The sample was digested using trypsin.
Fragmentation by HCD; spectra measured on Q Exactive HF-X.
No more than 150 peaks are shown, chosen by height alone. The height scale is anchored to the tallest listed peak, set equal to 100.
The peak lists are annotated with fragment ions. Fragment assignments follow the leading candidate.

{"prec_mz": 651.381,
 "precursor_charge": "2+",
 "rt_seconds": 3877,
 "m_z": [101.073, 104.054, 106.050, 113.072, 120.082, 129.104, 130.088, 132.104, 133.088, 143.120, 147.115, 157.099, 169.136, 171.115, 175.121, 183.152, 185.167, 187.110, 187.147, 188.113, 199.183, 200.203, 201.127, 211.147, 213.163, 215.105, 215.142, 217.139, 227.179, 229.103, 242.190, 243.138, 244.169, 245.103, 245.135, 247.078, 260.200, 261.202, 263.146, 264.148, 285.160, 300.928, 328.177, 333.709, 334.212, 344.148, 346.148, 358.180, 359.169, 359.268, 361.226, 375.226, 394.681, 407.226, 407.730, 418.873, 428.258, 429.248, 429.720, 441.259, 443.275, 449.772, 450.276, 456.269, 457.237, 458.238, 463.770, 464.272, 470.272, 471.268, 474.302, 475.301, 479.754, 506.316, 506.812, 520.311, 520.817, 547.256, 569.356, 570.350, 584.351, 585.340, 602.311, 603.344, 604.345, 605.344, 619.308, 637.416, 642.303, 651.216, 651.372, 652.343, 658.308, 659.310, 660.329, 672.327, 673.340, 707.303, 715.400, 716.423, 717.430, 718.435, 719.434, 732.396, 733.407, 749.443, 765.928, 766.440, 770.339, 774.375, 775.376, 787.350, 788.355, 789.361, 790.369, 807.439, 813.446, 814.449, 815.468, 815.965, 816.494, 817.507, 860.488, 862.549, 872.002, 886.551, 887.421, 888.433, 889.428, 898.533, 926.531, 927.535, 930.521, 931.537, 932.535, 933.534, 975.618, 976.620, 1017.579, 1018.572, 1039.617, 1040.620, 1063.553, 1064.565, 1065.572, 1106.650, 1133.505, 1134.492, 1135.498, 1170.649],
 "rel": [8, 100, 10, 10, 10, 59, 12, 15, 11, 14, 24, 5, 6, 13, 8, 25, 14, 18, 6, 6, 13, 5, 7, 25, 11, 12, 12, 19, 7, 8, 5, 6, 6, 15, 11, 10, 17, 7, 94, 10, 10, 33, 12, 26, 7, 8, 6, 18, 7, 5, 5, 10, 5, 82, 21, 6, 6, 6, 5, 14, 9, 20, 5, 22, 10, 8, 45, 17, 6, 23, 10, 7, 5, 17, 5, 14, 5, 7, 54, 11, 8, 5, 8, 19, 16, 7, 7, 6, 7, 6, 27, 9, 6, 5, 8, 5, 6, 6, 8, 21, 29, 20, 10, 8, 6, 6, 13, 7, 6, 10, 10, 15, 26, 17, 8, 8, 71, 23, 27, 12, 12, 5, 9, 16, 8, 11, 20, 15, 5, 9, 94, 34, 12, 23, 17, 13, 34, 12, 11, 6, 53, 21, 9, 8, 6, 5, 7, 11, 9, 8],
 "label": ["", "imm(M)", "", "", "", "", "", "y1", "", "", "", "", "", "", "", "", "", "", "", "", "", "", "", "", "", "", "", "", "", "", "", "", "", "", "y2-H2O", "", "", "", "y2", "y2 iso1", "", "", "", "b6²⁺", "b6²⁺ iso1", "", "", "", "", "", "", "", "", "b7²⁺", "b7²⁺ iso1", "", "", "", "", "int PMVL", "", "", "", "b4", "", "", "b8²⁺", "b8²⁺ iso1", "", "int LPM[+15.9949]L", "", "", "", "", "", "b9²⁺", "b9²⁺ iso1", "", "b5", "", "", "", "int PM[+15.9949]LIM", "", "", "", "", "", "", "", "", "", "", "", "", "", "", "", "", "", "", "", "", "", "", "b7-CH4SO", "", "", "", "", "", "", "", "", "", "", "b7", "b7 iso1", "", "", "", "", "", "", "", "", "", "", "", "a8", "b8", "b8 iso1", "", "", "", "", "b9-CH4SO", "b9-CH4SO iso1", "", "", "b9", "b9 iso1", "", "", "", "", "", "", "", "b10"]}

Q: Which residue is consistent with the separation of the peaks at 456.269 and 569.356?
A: The step is 113.087; leucine or isoleucine (L/I) has residue mass 113.084 and matches it.

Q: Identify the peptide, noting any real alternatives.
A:
- KPMVLPM[+15.9949]LIMI (confidence 0.99)

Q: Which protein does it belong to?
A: Ribonuclease J (rnj, A0AB35G180, Leuconostoc gelidum), residues 550 to 560; it is shared, with other genes numbering 1.